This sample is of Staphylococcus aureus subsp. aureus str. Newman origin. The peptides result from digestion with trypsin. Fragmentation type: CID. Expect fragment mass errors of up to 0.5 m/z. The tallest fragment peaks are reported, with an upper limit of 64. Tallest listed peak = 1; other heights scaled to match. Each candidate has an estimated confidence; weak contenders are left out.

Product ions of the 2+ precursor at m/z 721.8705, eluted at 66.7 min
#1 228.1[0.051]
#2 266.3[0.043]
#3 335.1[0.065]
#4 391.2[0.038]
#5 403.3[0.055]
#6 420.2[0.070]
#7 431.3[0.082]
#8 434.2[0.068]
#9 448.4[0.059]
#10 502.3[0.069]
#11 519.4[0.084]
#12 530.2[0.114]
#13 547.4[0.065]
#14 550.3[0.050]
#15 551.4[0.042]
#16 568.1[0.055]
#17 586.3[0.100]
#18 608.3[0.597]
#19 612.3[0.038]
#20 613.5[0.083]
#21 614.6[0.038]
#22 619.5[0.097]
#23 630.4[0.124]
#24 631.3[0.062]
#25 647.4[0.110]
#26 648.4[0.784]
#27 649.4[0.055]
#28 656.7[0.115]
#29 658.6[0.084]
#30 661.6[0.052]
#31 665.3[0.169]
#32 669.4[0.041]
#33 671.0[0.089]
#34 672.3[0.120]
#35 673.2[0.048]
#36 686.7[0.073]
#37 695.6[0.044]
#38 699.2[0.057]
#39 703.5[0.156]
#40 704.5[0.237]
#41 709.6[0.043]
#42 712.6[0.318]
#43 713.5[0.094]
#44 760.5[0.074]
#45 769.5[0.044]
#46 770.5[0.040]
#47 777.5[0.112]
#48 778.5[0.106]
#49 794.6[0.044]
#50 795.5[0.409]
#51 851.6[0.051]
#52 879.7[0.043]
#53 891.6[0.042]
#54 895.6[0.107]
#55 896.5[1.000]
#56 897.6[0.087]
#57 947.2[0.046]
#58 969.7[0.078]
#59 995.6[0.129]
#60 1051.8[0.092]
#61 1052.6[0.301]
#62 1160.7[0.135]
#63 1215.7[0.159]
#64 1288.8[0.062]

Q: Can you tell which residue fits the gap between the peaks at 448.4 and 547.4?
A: They sit 99.0 apart, and that matches valine (V) (residue mass 99.1).

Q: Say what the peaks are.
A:
228.1 → b2
266.3 → y2-NH3
391.2 → b3
403.3 → y3-NH3
431.3 → b4-NH3
448.4 → b4
519.4 → a5
547.4 → b5
551.4 → y4
608.3 → y10^2+
630.4 → b6-H2O or y5-H2O
648.4 → y5 or b6
665.3 → y11^2+
712.6 → precursor-H2O^2+
777.5 → b7-H2O
795.5 → y6
896.5 → y7
897.6 → y7 M+1
995.6 → y8
1052.6 → y9
1160.7 → b10
1215.7 → y10
1288.8 → b11

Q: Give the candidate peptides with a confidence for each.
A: LNYGVTFPMHQK(+8) (99%)